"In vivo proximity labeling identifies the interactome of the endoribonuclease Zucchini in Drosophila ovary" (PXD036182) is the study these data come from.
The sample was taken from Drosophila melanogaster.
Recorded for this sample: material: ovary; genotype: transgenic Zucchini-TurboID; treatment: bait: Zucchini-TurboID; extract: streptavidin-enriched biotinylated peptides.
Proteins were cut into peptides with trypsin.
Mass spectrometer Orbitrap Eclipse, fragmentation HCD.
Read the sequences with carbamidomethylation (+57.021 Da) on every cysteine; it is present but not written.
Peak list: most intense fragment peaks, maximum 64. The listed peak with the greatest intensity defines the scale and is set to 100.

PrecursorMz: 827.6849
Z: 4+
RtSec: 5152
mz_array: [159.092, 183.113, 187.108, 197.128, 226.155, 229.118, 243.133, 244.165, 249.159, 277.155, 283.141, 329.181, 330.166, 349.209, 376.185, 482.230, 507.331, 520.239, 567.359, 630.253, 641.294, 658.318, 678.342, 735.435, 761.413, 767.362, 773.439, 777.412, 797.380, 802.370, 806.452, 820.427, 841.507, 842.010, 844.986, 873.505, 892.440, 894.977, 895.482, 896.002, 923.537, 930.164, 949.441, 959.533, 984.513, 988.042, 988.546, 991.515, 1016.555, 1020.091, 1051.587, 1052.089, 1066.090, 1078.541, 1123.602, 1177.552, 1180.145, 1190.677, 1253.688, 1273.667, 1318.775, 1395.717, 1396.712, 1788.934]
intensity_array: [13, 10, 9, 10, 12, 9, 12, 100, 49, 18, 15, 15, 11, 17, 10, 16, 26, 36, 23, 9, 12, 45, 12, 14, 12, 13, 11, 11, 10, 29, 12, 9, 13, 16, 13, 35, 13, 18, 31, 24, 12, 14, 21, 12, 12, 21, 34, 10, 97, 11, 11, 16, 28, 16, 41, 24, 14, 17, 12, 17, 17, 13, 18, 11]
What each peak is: 244.165 = y2 | 1016.555 = y21^2+ | 249.159 = a2 | 658.318 = internal PANFLD | 1123.602 = y23^2+ | 520.239 = b5 | 988.546 = y20^2+ 13C | 802.370 = b8 | 1066.090 = y22^2+ | 1177.552 = b11 | 949.441 = b9 | 988.042 = y20^2+ | 277.155 = b2 | 1318.775 = y12 | 1190.677 = y11 | 283.141 = internal PAN | 1180.145 = y24^2+ | 930.164 = y28^3+ | 844.986 = y16^2+ | 226.155 = y2-18 | 1253.688 = y25^2+ | 959.533 = y19^2+ | 773.439 = y7 | 376.185 = internal FLD | 229.118 = internal LD
Ranked matches: {"LYGGEPANFLDVGGGATAEAVKAAFKIITSDPK": "90%"}
Elemental formula: C150H235N37O47
Calculated mass: 3306.7136 Da
Explained intensity: 55%
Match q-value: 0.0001
Taxon: Drosophila melanogaster
Measured neutral mass: 3306.710 Da
Order not fixed by the main ion series: L1-Y2, G3-E5, P6-N8, G15-T17, A18-V21, A23-K26, I27-D31, P32-K33